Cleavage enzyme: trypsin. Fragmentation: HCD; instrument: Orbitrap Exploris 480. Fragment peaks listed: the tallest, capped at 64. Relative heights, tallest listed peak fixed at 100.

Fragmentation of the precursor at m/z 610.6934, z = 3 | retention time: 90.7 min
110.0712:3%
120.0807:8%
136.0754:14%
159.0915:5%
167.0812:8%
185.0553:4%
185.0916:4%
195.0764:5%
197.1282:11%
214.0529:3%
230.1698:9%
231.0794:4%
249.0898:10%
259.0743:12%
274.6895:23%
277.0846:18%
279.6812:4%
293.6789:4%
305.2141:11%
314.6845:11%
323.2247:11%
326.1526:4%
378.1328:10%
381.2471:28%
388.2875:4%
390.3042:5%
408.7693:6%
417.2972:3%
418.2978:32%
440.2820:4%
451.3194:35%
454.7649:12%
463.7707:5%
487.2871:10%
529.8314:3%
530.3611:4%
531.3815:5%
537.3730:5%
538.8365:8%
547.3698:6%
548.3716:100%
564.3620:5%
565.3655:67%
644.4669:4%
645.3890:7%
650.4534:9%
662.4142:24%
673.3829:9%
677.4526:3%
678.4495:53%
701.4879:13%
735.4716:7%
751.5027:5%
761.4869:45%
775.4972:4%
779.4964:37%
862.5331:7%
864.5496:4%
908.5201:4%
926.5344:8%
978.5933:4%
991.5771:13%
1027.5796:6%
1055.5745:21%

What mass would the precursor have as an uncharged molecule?
1829.058 Da, found by subtracting 1.00728 from the m/z and multiplying the difference by 3.

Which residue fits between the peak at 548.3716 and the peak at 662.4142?
It works out to 114.0426, which fits asparagine (N) (residue mass 114.0429).

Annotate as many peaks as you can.
- 451.3194: y1
- 548.3716: y2
- 274.6895: y2 2+
- 662.4142: y3
- 775.4972: y4
- 418.2978: b1
- 565.3655: b2
- 678.4495: b3
- 779.4964: b4
- 926.5344: b5
- 1055.5745: b6
- 530.3611: y2-H2O
- 645.3890: y3-NH3
- 761.4869: b4-H2O
- 862.5331: b5-CH4SO
- 908.5201: b5-H2O
- 991.5771: b6-CH4SO
- 390.3042: a1
- 537.3730: a2
- 650.4534: a3
- 751.5027: a4
- 1027.5796: a6
- 231.0794: int. TM(ox)-H2O
- 249.0898: int. TM(ox)
- 259.0743: int. M(ox)E-H2O
- 277.0846: int. M(ox)E
- 378.1328: int. TM(ox)E
- 120.0807: imm F
- 305.2141: intact tag

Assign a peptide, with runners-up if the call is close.
(tmtpro)-LFLTM(ox)EINPK(tmtpro) (high, 99%)